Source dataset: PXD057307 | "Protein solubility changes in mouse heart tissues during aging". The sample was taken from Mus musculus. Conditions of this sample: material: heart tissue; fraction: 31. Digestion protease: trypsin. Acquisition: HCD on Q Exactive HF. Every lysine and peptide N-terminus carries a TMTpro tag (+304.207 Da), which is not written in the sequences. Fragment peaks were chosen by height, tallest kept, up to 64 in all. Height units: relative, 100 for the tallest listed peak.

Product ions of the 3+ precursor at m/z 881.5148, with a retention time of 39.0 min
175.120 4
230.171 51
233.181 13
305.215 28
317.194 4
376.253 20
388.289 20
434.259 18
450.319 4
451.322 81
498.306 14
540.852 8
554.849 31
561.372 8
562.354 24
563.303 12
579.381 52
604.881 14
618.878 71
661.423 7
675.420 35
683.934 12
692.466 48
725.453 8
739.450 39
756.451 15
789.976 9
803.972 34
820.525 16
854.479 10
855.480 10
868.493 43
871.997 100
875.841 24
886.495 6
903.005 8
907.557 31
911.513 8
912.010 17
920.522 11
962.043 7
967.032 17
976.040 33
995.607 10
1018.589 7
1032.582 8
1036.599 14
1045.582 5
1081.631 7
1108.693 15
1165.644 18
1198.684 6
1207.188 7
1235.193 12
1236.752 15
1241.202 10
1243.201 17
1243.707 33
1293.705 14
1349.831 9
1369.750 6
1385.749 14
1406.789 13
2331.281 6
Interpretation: EEKLQLQEESQLQK - 99%
Intensity explained: 64%; Protein match: Hydroxysteroid dehydrogenase-like protein 2 (Hsdl2, Q2TPA8); Location: 296-309; Observed mass: 2641.523 Da; Order not shown by the fragments: none
Fragment matches: [(451.322, "y1"), (579.381, "y2"), (692.466, "y3"), (820.525, "y4"), (907.557, "y5"), (1036.599, "y6"), (1165.644, "y7"), (1293.705, "y8"), (1406.789, "y9"), (434.259, "b1"), (563.303, "b2"), (995.607, "b3"), (498.306, "b3++"), (1108.693, "b4"), (554.849, "b4++"), (1236.752, "b5"), (618.878, "b5++"), (1349.831, "b6"), (675.420, "b6++"), (739.450, "b7++"), (803.972, "b8++"), (868.493, "b9++"), (912.010, "b10++"), (976.040, "b11++"), (1032.582, "b12++"), (561.372, "y2-H2O"), (562.354, "y2-NH3"), (1018.589, "y6-H2O"), (903.005, "b10-H2O++"), (967.032, "b11-H2O++"), (875.841, "parent-NH3+++"), (305.215, "cleaved tag")]